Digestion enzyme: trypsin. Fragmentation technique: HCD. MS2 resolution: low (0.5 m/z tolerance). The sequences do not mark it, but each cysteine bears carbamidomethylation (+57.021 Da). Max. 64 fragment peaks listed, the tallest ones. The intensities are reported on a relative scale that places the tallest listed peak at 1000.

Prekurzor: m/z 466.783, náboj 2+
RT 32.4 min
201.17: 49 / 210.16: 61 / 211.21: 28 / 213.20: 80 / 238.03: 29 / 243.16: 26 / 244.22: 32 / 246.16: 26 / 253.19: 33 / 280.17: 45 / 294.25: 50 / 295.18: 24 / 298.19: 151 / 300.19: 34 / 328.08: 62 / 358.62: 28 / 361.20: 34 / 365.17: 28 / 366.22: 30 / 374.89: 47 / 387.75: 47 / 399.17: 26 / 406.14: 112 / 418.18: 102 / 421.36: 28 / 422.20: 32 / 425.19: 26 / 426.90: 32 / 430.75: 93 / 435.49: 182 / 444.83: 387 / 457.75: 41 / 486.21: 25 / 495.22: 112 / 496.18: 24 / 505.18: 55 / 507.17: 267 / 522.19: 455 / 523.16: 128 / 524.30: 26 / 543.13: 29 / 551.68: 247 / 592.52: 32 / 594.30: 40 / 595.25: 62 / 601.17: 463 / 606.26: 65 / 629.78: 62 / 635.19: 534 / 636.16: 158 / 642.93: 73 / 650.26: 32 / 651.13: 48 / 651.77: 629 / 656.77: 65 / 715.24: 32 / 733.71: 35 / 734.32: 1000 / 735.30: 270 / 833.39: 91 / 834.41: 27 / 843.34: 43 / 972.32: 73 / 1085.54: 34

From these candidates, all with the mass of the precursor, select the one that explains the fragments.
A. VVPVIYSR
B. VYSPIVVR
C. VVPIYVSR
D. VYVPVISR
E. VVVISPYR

E

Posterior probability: 0.99
Assigned peaks: b3-H2O = 280.17, b3 = 298.19, y3-NH3 = 418.18, prec-H2O++ = 457.75, y4-NH3 = 505.18, y4 = 522.19, y4 M+1 = 523.16, b6 = 595.25, y5 = 635.19, y5 M+1 = 636.16, y6 = 734.32, y6 M+1 = 735.30, y7 = 833.39, y7 M+1 = 834.41